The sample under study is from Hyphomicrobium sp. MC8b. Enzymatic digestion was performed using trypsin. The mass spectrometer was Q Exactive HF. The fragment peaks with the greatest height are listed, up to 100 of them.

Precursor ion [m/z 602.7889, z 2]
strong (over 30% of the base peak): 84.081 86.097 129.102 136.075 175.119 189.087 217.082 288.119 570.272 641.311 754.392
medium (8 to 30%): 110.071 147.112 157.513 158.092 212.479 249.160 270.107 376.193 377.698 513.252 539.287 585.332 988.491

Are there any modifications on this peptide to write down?
Modifications to report: none.

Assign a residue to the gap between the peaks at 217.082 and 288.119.
Observed 71.037, residue mass 71.037, matched to alanine (A).

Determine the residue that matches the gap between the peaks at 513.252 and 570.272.
The separation is 57.020, consistent with glycine (G) at residue mass 57.021.

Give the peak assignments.
175.119: y1 +R
376.193: y4 +SGG
513.252: y5 +H
570.272: y6 +G
641.311: y7 +A
754.392: y8 +L
377.698: y8^2
988.491: y10 +AY
217.082: b2 +SE
288.119: b3 +A
158.092: y1-NH3
270.107: b3-H2O
189.087: a2
86.097: imm(L/I)
110.071: imm(H)
136.075: imm(Y)

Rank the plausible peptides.
SEAYLAGHSGGR - 99%

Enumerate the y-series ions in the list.
y1, y4, y5, y6, y7, y8 and y10.

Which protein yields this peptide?
Cell division protein ZapE (SAMN04488557_3224, A0A1I7NSA9, Hyphomicrobium facile), residues 353 to 364 (not unique: other genes encoding it, 1).

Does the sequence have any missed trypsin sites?
Zero.

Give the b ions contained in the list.
b2 and b3.